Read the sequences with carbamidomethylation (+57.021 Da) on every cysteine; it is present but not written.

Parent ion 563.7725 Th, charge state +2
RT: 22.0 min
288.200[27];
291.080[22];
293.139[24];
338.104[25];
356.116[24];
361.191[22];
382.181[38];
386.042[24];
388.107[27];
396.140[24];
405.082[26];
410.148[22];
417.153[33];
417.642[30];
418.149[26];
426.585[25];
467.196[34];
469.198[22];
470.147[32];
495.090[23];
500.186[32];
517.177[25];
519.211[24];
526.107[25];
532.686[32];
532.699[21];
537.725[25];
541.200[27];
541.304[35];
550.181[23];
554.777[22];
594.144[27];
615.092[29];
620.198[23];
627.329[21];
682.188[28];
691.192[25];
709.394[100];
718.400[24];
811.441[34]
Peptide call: SDNTPAGVTHK 35%
Observed mass: 1125.530 Da
Peak identities:
541.304 → y5
709.394 → y7
418.149 → b4
554.777 → precursor-H2O²⁺

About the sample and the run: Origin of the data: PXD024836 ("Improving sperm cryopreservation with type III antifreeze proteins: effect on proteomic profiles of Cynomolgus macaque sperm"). Sample conditions: organism: Macaca fascicularis; material: sperm. The proteins were cleaved with trypsin. Data were collected on timsTOF Pro.